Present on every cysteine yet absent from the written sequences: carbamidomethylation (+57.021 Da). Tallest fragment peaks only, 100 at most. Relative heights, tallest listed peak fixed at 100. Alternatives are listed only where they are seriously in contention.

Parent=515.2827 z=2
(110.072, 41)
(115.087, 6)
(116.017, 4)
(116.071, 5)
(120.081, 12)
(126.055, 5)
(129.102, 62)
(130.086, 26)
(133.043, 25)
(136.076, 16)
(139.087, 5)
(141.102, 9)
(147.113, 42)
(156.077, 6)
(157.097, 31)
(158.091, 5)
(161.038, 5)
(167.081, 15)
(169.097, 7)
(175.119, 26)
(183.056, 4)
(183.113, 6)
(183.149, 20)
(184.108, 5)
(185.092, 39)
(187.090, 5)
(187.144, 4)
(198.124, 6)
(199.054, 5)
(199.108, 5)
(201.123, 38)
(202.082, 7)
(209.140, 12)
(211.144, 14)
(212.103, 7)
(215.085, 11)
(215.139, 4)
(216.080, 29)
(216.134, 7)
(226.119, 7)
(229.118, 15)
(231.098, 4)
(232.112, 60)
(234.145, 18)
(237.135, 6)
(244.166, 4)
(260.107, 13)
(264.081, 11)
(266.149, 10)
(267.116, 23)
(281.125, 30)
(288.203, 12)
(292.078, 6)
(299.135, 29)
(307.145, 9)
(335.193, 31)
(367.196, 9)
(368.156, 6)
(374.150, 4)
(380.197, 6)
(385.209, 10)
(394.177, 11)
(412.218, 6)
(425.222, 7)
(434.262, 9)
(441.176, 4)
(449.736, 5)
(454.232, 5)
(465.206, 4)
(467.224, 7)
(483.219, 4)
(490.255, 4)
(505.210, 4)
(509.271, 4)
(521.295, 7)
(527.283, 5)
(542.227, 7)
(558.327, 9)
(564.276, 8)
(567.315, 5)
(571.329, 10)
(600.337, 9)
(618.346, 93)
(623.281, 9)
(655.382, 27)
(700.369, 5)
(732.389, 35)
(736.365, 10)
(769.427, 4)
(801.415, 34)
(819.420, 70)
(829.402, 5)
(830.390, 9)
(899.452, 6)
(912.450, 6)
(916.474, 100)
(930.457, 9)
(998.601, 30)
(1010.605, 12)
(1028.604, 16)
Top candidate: IPSNPSVTSK
Match confidence: 99%
Could also be: -
Mods: none
Elemental formula: C44H76N12O16
Explained intensity: 44%
Cleavages seen: 9 of 9
Observed mass: 1028.551 Da
Order not fixed by the main ion series: none
Peak annotations: 129.10 y1-H2O; 130.09 y1-NH3; 147.11 y1; 183.15 a2; 211.14 b2; 216.13 y2-H2O; 234.15 y2; 281.13 int PSN-H2O; 299.14 int PSN; 335.19 y3; 385.21 int PSVT; 412.22 b4; 434.26 y4; 449.74 y9-H2O++; 483.22 int PSNPS; 509.27 b5; 521.30 y5; 600.34 y6-H2O; 618.35 y6; 732.39 y7; 801.42 y8-H2O; 819.42 y8; 899.45 y9-NH3; 916.47 y9

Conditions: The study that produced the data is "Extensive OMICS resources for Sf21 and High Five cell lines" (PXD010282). The study covers Spodoptera frugiperda and Trichoplusia ni. Sample details: strain: Sf21; material: cells; extract: tryptic peptides, high pH reversed-phase prefractionated; method: MaxQuant Andromeda peak list, HCD FTMS. The digest was prepared with trypsin. The peak lists were processed by MaxQuant, which moves fragments of known charge to their 1+ m/z.